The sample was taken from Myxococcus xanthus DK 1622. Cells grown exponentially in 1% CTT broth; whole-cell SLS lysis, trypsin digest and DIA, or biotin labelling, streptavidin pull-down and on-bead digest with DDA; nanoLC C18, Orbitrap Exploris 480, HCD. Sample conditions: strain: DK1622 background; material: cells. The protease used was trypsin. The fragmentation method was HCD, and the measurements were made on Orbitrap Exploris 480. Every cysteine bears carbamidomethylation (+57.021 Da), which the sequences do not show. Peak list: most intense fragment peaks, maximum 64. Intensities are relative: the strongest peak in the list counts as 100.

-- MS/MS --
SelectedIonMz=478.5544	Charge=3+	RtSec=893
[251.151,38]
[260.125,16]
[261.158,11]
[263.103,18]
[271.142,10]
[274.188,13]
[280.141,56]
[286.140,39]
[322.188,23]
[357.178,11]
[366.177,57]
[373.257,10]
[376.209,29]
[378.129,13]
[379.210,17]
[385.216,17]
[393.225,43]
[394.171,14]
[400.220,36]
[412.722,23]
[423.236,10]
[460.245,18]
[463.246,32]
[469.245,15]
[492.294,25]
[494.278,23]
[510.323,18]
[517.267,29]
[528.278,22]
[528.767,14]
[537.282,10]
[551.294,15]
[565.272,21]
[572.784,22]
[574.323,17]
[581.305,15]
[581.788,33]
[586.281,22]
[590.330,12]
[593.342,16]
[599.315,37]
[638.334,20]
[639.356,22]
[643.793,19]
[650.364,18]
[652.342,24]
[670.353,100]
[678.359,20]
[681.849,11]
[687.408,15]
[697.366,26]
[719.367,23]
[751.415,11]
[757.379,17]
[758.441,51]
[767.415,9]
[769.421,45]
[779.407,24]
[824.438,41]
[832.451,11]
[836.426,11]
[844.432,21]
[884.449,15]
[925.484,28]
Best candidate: FDDMTGQEHVVR - 99%
Modifications: none
Precursor error: +0.6 ppm
Matched intensity: 18%
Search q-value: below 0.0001
From protein: DNA polymerase III subunit gamma/tau (dnaX, Q1DAZ7)
Position in protein: 15-26
Species: Myxococcus xanthus
Residues whose order the peaks leave open: E8-H9, V11-R12
Ion assignments:
mz,ion
824.438,y7
463.246,y8++
925.484,y8
412.722,y7++
639.356,y5
586.281,y10++
643.793,y11++
263.103,b2
528.767,y9++
274.188,y2
378.129,b3
373.257,y3
767.415,y6